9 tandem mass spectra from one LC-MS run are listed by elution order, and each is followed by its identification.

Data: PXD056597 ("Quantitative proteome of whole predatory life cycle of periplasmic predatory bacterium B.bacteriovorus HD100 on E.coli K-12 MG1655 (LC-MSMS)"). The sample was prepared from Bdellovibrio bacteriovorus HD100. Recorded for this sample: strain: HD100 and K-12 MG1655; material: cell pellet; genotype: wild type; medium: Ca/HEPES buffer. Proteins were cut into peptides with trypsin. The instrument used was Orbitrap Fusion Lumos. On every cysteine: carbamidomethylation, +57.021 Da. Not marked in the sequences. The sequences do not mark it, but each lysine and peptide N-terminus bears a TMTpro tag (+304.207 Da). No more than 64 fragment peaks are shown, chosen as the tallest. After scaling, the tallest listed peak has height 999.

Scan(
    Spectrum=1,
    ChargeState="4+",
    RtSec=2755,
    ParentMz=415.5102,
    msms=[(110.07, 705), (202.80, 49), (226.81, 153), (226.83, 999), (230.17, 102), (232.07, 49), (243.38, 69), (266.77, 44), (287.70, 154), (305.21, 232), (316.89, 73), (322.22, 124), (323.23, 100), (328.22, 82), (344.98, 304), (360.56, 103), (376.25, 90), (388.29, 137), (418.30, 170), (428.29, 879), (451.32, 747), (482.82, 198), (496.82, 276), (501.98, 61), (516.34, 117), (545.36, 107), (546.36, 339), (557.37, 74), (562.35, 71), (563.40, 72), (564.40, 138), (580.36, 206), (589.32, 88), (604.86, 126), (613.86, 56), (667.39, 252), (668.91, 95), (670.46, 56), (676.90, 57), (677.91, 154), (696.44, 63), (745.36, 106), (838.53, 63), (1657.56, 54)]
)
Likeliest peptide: IRLPAHSEK
Match confidence: 99%
Ion assignments:
110.07 → immonium H
287.70 → b2^2
305.21 → intact tag
360.56 → b7^3
418.30 → b1
428.29 → b5^2
451.32 → y1
496.82 → b6^2
557.37 → b2-NH3
562.35 → y2-H2O
580.36 → y2
604.86 → b8^2
667.39 → y3
670.46 → b3-NH3

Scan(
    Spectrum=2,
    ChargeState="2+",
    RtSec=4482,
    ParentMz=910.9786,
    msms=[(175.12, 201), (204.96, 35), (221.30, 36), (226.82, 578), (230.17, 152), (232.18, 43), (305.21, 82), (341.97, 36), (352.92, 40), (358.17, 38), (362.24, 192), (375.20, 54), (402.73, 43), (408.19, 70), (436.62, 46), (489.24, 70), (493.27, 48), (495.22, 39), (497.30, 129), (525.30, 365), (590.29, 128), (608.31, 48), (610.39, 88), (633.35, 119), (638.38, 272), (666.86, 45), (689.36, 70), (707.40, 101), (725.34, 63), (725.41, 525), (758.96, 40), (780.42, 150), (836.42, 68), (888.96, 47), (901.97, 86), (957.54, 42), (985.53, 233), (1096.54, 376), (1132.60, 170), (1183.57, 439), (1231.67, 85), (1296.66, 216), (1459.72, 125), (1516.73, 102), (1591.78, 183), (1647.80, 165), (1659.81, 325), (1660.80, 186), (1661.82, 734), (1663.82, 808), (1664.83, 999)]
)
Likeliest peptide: GYLSPYFVTNAER
Match confidence: 99%
Ion assignments:
175.12 → y1
305.21 → intact tag
358.17 → y3-NH3
362.24 → b1
375.20 → y3
408.19 → int. PYF
489.24 → y4
495.22 → int. SPYF
497.30 → a2
525.30 → b2
590.29 → y5
608.31 → int. PYFVT
610.39 → a3
638.38 → b3
689.36 → y6
707.40 → b4-H2O
725.41 → b4
836.42 → y7
901.97 → precursor-H2O^2
957.54 → a6
985.53 → b6
1096.54 → y9
1132.60 → b7
1183.57 → y10
1231.67 → b8
1296.66 → y11
1459.72 → y12

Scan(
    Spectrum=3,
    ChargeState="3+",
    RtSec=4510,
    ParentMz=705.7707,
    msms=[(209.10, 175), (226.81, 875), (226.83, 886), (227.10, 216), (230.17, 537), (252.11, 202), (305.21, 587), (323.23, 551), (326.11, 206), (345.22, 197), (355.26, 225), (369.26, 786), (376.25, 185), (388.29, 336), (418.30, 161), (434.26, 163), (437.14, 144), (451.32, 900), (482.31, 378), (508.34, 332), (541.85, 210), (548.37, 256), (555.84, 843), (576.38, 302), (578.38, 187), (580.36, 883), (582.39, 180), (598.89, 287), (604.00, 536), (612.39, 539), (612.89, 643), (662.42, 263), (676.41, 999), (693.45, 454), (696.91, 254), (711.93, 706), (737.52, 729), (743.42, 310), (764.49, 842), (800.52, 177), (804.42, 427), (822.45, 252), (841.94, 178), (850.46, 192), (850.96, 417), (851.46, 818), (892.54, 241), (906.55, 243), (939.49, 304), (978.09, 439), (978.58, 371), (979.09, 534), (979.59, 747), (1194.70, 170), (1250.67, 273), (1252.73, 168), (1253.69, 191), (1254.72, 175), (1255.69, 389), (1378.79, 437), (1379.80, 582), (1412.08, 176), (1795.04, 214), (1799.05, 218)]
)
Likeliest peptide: KPEFLQAIEK
Match confidence: 99%
Ion assignments:
305.21 → intact tag
369.26 → b1^2
451.32 → y1
482.31 → b3^2
555.84 → b4^2
580.36 → y2
612.39 → b5^2
612.89 → b5^2 13C
676.41 → b6^2
693.45 → y3
711.93 → b7^2
737.52 → b1
764.49 → y4
892.54 → y5
1378.79 → y9
1379.80 → y9 13C

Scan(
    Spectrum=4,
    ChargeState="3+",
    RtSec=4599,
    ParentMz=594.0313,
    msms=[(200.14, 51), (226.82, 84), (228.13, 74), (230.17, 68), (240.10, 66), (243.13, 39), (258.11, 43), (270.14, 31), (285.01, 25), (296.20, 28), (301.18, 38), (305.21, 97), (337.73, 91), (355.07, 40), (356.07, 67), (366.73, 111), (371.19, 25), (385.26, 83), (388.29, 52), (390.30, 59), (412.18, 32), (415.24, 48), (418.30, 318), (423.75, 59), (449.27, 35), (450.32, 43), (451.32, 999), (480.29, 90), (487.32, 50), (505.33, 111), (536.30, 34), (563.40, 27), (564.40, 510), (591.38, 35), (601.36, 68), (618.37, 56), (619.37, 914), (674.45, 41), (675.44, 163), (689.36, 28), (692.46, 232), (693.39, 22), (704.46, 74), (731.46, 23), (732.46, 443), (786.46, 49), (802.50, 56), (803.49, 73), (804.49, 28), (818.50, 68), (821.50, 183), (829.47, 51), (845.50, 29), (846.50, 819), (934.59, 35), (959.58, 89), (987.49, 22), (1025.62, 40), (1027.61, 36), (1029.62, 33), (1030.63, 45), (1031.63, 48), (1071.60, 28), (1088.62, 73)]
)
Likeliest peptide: ISNLNIEQLK
Match confidence: 99%
Ion assignments:
200.14 → int. NL-CO
228.13 → int. NL
240.10 → int. EQ-H2O
243.13 → int. IE
258.11 → int. EQ
305.21 → intact tag
371.19 → int. IEQ
390.30 → a1
418.30 → b1
451.32 → y1
487.32 → b2-H2O
505.33 → b2
564.40 → y2
591.38 → a3
601.36 → b3-H2O
619.37 → b3
674.45 → y3-H2O
675.44 → y3-NH3
692.46 → y3
704.46 → a4
732.46 → b4
803.49 → y4-H2O
818.50 → a5
821.50 → y4
829.47 → b5-NH3
846.50 → b5
934.59 → y5
959.58 → b6
1030.63 → y6-H2O
1031.63 → y6-H2O 13C
1071.60 → b7-NH3
1088.62 → b7

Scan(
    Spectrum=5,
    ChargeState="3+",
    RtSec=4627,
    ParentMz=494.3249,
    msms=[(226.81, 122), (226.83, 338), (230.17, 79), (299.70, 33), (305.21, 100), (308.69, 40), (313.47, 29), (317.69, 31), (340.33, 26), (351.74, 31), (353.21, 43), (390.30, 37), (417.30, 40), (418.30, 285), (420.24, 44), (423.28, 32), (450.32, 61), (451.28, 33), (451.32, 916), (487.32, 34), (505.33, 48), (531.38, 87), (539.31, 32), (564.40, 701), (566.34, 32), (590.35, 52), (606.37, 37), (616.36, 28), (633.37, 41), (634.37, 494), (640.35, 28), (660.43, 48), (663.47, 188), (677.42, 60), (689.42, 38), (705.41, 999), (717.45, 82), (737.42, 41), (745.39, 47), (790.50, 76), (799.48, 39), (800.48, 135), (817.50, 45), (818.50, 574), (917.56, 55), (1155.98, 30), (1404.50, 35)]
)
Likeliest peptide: ISEALVLK
Match confidence: 99%
Ion assignments:
305.21 → intact tag
390.30 → a1
418.30 → b1
451.32 → y1
487.32 → b2-H2O
505.33 → b2
564.40 → y2
606.37 → a3
616.36 → b3-H2O
634.37 → b3
663.47 → y3
677.42 → a4
705.41 → b4
790.50 → a5
800.48 → b5-H2O
818.50 → b5
917.56 → b6

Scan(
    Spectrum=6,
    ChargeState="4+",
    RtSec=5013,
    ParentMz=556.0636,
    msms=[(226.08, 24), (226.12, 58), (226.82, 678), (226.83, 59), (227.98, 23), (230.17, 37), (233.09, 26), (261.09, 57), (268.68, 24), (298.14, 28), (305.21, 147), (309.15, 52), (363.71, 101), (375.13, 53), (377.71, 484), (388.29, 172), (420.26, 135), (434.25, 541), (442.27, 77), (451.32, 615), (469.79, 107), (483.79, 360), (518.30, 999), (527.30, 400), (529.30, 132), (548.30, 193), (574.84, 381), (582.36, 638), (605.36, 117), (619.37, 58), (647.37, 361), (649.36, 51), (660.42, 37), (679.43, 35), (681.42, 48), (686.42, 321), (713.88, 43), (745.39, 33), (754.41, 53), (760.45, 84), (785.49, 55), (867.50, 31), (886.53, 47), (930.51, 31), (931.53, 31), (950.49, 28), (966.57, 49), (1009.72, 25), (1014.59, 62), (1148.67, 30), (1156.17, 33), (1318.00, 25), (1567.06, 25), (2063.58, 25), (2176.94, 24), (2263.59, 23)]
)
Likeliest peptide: HSPQLVSIMENVMK
Match confidence: 99%
Ion assignments:
226.12 → int. PQ
233.09 → int. ME-CO
261.09 → int. ME
305.21 → intact tag
375.13 → int. MEN
377.71 → b4^2
434.25 → b5^2
442.27 → b1
451.32 → y1
483.79 → b6^2
518.30 → b7-H2O^2
527.30 → b7^2
529.30 → b2
574.84 → b8-H2O^2
582.36 → y2
649.36 → b9^2
681.42 → y3
713.88 → b10^2
754.41 → b4
867.50 → b5
966.57 → b6
1148.67 → b8-H2O

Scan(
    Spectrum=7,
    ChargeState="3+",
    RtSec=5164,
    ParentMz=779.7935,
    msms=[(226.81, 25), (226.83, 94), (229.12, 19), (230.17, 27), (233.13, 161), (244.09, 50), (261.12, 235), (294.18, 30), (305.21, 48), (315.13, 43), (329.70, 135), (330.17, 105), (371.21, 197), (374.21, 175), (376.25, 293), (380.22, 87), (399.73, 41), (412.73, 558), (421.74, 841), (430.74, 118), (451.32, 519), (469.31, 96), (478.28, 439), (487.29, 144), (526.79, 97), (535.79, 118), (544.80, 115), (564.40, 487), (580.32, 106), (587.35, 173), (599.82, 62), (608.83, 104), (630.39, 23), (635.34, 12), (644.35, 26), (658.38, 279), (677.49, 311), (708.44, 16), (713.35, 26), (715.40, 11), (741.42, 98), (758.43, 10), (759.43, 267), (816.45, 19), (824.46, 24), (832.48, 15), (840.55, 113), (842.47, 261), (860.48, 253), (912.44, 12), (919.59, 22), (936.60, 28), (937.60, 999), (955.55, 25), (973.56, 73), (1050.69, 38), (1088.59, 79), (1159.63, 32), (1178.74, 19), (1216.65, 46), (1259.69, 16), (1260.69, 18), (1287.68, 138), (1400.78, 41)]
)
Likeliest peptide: APNATTIDAGAIPYLLK
Match confidence: 99%
Ion assignments:
229.12 → int. ID
233.13 → int. PY-CO
244.09 → int. DAG
261.12 → int. PY
305.21 → intact tag
315.13 → int. DAGA
330.17 → int. TID
374.21 → int. IPY
376.25 → b1
451.32 → y1
469.31 → y5^2
564.40 → y2
587.35 → b3
630.39 → a4
658.38 → b4
677.49 → y3
741.42 → b5-H2O
759.43 → b5
832.48 → a6
840.55 → y4
842.47 → b6-H2O
860.48 → b6
937.60 → y5
955.55 → b7-H2O
973.56 → b7
1050.69 → y6
1088.59 → b8
1159.63 → b9
1178.74 → y8
1216.65 → b10
1259.69 → a11
1260.69 → a11 13C
1287.68 → b11
1400.78 → b12

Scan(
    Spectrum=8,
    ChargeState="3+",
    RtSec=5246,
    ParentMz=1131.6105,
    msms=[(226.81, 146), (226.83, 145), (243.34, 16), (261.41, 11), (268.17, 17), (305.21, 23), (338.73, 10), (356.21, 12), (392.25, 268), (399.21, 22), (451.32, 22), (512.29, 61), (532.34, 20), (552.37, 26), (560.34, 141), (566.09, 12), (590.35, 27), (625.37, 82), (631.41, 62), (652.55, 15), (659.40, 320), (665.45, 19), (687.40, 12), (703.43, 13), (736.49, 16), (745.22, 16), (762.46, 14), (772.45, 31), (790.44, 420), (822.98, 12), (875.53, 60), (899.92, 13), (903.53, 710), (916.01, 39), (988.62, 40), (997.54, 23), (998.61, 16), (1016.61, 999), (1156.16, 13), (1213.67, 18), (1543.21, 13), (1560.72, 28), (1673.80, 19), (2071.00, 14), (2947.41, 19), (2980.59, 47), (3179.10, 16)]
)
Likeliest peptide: FRPQLNLAEVATGEYWYGEQALTK
Match confidence: 90%
Ion assignments:
305.21 → intact tag
451.32 → y1
552.37 → y2
665.45 → y3
687.40 → b9^2
736.49 → y4
772.45 → b11^2
916.01 → b14^2
997.54 → b15^2
1213.67 → y8

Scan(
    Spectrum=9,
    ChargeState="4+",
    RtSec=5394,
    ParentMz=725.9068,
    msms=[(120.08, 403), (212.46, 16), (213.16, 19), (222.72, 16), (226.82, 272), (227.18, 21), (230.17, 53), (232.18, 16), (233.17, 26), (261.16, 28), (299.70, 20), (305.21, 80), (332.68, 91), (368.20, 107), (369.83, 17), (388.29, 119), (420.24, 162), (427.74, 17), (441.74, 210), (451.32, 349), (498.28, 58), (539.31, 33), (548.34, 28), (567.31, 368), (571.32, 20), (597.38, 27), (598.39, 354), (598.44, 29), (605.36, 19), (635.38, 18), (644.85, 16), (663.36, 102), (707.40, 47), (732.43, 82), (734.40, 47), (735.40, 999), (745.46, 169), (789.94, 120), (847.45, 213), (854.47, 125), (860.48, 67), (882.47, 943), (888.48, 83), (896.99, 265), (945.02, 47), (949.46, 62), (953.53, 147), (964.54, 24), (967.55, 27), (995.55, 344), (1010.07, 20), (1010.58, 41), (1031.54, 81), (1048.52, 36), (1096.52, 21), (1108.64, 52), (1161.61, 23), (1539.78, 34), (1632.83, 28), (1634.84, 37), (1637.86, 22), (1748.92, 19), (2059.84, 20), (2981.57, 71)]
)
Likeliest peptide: DFPAFIIVDDKGNDFFK
Match confidence: 99%
Ion assignments:
120.08 → immonium F
213.16 → int. IV
227.18 → int. II
233.17 → int. FI-CO
261.16 → int. FI
299.70 → y2^2
305.21 → intact tag
420.24 → b1
451.32 → y1
539.31 → a2
548.34 → int. DK
567.31 → b2
598.39 → y2
605.36 → int. DKG
663.36 → int. DDK
707.40 → a4
732.43 → y7^2
735.40 → b4
745.46 → y3
789.94 → y8^2
847.45 → y9^2
854.47 → a5
860.48 → y4
882.47 → b5
888.48 → y10-NH3^2
896.99 → y10^2
945.02 → y11-NH3^2
953.53 → y11^2
967.55 → a6
995.55 → b6
1010.07 → y12^2
1010.58 → y12^2 13C
1031.54 → y6
1108.64 → b7